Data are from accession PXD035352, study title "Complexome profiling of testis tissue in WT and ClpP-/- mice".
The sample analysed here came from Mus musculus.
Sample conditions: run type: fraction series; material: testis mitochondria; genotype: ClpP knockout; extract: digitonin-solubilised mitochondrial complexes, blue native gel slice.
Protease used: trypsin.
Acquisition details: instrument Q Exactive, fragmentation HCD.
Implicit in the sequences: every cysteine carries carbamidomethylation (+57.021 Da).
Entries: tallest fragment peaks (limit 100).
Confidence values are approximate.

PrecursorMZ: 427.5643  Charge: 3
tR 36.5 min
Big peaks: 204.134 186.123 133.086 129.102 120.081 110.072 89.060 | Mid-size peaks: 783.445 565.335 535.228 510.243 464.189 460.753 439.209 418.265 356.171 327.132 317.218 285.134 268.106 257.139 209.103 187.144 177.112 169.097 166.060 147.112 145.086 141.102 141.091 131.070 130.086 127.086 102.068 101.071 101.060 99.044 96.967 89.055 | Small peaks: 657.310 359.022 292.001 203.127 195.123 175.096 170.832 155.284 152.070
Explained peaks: y1+ (147.11), y2+ (204.13), y3+ (317.22), y4+ (418.27), y5+ (565.34), y7+ (783.45), y8++ (460.75), y1-H2O+ (129.10), y1-NH3+ (130.09), a2+ (186.12), internal-HA (209.10), internal-FH-CO (257.14), internal-FH (285.13), internal-FHA (356.17), imm. H (110.07), imm. F (120.08)
Peptide call: NVFHAFFTIGK, confident
Elemental formula: C63H89N15O14 | Precursor neutral mass: 1279.671 Da